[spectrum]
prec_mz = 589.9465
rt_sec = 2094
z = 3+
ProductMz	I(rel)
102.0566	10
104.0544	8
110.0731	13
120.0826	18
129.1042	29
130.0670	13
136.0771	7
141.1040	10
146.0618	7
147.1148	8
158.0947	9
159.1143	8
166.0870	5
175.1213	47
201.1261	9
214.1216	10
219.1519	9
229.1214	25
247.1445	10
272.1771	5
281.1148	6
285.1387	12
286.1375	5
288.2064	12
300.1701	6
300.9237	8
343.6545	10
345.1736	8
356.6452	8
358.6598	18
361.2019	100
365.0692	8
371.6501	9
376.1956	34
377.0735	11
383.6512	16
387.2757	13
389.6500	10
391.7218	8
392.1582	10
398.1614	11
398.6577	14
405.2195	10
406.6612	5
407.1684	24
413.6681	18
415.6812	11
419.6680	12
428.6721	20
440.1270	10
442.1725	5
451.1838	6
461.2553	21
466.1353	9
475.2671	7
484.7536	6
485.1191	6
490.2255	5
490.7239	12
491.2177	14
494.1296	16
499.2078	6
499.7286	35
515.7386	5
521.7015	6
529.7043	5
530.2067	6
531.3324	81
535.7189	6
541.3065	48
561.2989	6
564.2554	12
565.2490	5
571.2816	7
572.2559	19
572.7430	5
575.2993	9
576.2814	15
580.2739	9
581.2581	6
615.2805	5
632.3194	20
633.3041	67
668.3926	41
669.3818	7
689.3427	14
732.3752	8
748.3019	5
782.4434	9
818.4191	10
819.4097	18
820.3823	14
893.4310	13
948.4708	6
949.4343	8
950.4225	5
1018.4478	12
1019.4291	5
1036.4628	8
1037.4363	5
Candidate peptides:
- KGEM[Oxidation]INMESVGN[Deamidated]GQTR: secure, 98%
Mods: oxidation on M4 and deamidation on N12 | Formula: C69H118N22O28S2 | Calculated monoisotopic mass: 1766.7927 Da | Error: +14.1 ppm | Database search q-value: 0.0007 | Protein match: Large ribosomal subunit assembly factor BipA (typA, A0A9Q3SWS9) | Observed mass: 1766.818 Da | Stretches of unproven order: K1-I5, G13-T15
Peak assignments:
m/z 102.0566: imm. E
m/z 104.0544: imm. M
m/z 158.0947: y1-NH3
m/z 175.1213: y1
m/z 345.1736: b6²⁺
m/z 461.2553: y4
m/z 575.2993: b5
m/z 576.2814: y5
m/z 633.3041: y6
m/z 689.3427: b6
m/z 732.3752: y7
m/z 819.4097: y8
m/z 820.3823: b7
m/z 949.4343: b8
m/z 1018.4478: b9-H2O
m/z 1019.4291: b9-NH3
m/z 1036.4628: b9

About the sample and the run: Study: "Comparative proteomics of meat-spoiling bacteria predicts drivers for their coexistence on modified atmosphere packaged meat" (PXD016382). The sample: material: bacterial cells; medium: meat simulation medium; time: exponential growth phase. Digestion: trypsin. Instrument used: Q Exactive HF-X. Fragmentation used: HCD.